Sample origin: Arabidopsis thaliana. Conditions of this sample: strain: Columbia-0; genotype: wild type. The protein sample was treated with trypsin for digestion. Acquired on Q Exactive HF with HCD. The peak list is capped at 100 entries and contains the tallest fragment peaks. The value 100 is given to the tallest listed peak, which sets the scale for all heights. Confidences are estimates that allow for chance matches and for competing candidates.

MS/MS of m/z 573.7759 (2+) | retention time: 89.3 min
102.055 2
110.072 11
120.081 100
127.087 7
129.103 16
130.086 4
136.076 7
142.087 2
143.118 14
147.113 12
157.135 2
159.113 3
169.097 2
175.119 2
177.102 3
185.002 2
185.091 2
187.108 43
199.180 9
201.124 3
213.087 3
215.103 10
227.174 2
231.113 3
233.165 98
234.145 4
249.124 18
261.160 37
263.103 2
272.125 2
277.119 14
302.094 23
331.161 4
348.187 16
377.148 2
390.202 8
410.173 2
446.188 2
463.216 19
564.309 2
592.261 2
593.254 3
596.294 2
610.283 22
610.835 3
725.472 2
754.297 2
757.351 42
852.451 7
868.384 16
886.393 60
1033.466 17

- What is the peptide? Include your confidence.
  1) LFEFFDNSK: 99%

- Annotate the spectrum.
  102.055 = imm E; 120.081 = imm F; 129.103 = y1-H2O; 130.086 = y1-NH3; 147.113 = y1; 233.165 = a2; 234.145 = y2; 249.124 = int(FE-CO); 261.160 = b2; 263.103 = int(FD); 277.119 = int(FE); 331.161 = y3-NH3; 348.187 = y3; 377.148 = int(FDN); 390.202 = b3; 410.173 = int(FFD); 446.188 = y4-NH3; 463.216 = y4; 593.254 = y5-NH3; 610.283 = y5; 757.351 = y6; 868.384 = y7-H2O; 886.393 = y7; 1033.466 = y8

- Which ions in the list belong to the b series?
  b2 and b3.